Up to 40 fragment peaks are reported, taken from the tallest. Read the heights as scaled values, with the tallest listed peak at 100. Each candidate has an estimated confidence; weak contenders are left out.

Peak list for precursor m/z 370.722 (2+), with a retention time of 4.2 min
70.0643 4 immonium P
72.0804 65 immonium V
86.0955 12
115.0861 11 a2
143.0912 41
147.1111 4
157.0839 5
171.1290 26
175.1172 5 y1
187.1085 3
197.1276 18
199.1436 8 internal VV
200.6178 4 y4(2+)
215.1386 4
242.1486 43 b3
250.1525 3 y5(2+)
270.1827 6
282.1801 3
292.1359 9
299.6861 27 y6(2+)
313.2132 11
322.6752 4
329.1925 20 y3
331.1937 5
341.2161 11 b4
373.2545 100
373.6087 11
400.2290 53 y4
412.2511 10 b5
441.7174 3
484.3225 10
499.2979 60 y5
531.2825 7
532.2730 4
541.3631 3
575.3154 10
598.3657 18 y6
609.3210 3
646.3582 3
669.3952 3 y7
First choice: AAVVAPGR [99%]
PTMs: none; Molecular formula: C32H57N11O9; Calculated monoisotopic mass: 739.4341 Da; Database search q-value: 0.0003; Source protein: alcohol dehydrogenase (adhP, Q88G86); Location: 3-10; Taxon: Pseudomonas putida; Measured neutral mass: 739.429 Da

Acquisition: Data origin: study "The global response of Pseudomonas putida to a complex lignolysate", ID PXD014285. Taxon: Pseudomonas putida KT2440. Conditions of this sample: strain: KT2440; material: cell pellet; time: 10 hours. Digestion was done with trypsin. Mass spectrometer: 6550 iFunnel Q-TOF LC/MS.